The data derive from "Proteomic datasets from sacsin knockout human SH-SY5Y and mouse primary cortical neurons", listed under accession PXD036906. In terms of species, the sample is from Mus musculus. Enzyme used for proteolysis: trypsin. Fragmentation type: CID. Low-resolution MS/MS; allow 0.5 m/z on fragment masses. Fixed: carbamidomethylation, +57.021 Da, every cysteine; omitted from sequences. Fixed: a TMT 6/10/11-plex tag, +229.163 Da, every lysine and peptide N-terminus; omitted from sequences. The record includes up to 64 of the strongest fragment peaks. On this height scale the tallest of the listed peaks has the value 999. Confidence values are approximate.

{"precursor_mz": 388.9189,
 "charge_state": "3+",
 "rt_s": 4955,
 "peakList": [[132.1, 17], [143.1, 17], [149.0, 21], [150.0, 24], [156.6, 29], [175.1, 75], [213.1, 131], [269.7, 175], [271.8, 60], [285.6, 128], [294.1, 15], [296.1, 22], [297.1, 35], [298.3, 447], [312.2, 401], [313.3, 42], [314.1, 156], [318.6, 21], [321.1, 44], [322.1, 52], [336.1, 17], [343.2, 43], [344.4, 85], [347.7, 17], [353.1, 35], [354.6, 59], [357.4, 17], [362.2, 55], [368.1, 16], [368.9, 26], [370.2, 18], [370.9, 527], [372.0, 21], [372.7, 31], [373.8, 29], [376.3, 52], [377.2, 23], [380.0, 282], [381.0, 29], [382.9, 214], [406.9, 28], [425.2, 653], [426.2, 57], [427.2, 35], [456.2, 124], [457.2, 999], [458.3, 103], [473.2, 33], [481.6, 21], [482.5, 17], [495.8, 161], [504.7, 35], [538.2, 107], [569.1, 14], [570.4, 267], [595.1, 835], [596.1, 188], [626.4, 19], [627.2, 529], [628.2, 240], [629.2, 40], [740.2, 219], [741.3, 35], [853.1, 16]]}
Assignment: NLLGLIHR
Assignment confidence: 99%
Close rivals: n/a
Mods: only the fixed ones | Elemental formula: C50[13C]4H94N15[15N]O12 | Precursor mass error: +0.6 ppm | Matched intensity: 81% | Bond coverage: 6 of 7 | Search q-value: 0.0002 | From protein: ADP-ribose glycohydrolase MACROD2 (Macrod2, Q3UYG8) | Protein positions: 315-322 | Precursor neutral mass: 1163.735 Da | Order taken from the database: N1-L2
Labelled peaks: b2 = 457.2, y5 = 595.1, y3 = 425.2, b4 = 627.2, b5++ = 370.9, y5++ = 298.3, y2 = 312.2, b3 = 570.4, b4 isotope = 628.2, b5 = 740.2, parent-H2O+++ = 382.9, y5 isotope = 596.1, y4++ = 269.7, b7++ = 495.8, b4++ = 314.1, y3++ = 213.1, b3++ = 285.6, y4 = 538.2, b2 isotope = 458.3, y1 = 175.1, y6++ = 354.6, y3 isotope = 426.2, b5 isotope = 741.3, y2++ = 156.6